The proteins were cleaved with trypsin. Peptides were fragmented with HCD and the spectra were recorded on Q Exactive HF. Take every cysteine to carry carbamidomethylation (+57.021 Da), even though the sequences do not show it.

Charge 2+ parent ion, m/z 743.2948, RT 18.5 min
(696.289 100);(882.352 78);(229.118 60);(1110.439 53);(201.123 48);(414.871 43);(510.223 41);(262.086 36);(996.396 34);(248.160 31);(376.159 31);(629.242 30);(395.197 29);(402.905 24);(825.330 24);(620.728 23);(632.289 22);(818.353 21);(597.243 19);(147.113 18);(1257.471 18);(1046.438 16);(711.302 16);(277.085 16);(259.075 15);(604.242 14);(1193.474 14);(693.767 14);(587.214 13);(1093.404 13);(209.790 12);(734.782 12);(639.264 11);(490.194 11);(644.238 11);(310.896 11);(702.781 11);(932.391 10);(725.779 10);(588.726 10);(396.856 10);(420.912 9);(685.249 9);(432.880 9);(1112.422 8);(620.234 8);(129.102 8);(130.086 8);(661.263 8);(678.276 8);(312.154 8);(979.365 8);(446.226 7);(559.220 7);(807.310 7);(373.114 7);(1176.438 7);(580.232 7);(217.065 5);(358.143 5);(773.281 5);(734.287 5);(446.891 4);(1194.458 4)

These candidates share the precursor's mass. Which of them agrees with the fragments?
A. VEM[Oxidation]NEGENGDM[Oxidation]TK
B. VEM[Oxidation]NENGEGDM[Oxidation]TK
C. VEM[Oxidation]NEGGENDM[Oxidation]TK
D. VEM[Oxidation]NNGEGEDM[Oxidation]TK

Chosen: D (VEM[Oxidation]NNGEGEDM[Oxidation]TK). Looking at matched b and y ions, we get 12 for A, 13 for B, 12 for C and 18 for D.

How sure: high
Interpreted peaks: {"y(1)-H2O": 129.102, "y(1)-NH3": 130.086, "y(1)": 147.113, "a(2)": 201.123, "b(2)": 229.118, "y(2)": 248.160, "internal-EM[Oxidation]-H2O": 259.075, "internal-M[Oxidation]N": 262.086, "internal-EM[Oxidation]": 277.085, "b(3)-CH4SO": 312.154, "b(3)-H2O": 358.143, "b(3)": 376.159, "y(3)": 395.197, "y(4)-CH4SO": 446.226, "b(4)": 490.194, "y(4)": 510.223, "b(5)-NH3": 587.214, "y(11)-CH4SO(2+)": 597.243, "b(5)": 604.242, "y(11)-H2O(2+)": 620.234, "y(11)-NH3(2+)": 620.728, "y(11)(2+)": 629.242, "y(6)-CH4SO": 632.289, "y(5)": 639.264, "b(6)-NH3": 644.238, "b(6)": 661.263, "y(6)-H2O": 678.276, "y(12)-NH3(2+)": 685.249, "y(12)(2+)": 693.767, "y(6)": 696.289, "precursor-CH4SO(2+)": 711.302, "precursor-H2O(2+)": 734.287, "precursor-NH3(2+)": 734.782, "b(7)-NH3": 773.281, "y(8)-CH4SO": 818.353, "y(7)": 825.330, "y(8)": 882.352, "y(9)-CH4SO": 932.391, "y(9)-NH3": 979.365, "y(9)": 996.396, "y(10)-CH4SO": 1046.438, "y(10)-NH3": 1093.404, "y(10)": 1110.439, "y(11)-CH4SO": 1193.474, "y(11)": 1257.471}